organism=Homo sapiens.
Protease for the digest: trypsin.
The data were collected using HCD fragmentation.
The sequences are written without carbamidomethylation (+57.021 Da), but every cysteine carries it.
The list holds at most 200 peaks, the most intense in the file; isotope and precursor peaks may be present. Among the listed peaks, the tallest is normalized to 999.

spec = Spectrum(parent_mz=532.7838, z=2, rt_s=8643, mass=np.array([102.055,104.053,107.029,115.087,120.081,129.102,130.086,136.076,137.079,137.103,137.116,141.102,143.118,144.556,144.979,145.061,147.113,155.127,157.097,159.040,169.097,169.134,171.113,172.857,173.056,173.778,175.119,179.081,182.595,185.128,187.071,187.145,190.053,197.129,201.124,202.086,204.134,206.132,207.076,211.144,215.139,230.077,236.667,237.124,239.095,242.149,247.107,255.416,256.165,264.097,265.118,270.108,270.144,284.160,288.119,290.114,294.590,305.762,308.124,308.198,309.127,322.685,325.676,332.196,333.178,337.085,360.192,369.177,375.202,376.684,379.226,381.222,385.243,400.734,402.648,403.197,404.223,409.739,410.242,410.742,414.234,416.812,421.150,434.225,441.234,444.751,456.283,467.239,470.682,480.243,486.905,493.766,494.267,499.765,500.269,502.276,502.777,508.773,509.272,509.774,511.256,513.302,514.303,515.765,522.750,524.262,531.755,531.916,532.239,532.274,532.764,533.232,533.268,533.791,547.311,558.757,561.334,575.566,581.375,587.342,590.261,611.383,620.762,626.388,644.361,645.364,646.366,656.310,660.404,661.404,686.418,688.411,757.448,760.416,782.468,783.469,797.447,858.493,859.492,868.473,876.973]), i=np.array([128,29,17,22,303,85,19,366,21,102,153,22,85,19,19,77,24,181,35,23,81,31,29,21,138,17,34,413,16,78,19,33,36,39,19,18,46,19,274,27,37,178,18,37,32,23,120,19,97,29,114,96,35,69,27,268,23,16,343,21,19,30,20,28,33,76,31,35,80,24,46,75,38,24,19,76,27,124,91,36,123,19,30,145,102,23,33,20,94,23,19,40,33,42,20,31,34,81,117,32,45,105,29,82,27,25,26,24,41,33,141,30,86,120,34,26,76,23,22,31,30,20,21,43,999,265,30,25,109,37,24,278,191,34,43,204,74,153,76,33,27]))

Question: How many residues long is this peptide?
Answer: Number of residues: 9.

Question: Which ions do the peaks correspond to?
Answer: y1+ at 147.113; y2+ at 204.134; y3+ at 333.178; y4+ at 434.225; y5+ at 547.311; y6+ at 644.361; y6++ at 322.685; y7+ at 757.448; y7++ at 379.226; y8+ at 858.493; b1+ at 207.076; b2+ at 308.124; y1-H2O+ at 129.102; y1-NH3+ at 130.086; b2-H2O+ at 290.114; b3-H2O+ at 403.197; a1+ at 179.081; int TEG-H2O at 270.108; int TEG at 288.119; int PLTE at 441.234; Imm-E at 102.055; Imm-Y at 136.076; Imm-Y isotope at 137.079; b2+ isotope at 309.127; y6+ isotope at 645.364; y6+ 2nd isotope at 646.366; y8+ isotope at 859.492

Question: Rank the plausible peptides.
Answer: [+43.0058]-YTLPLTEGK
ID confidence: firm, 99%

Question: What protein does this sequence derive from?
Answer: Myoferlin (MYOF, Q9NZM1), residues 704 to 712.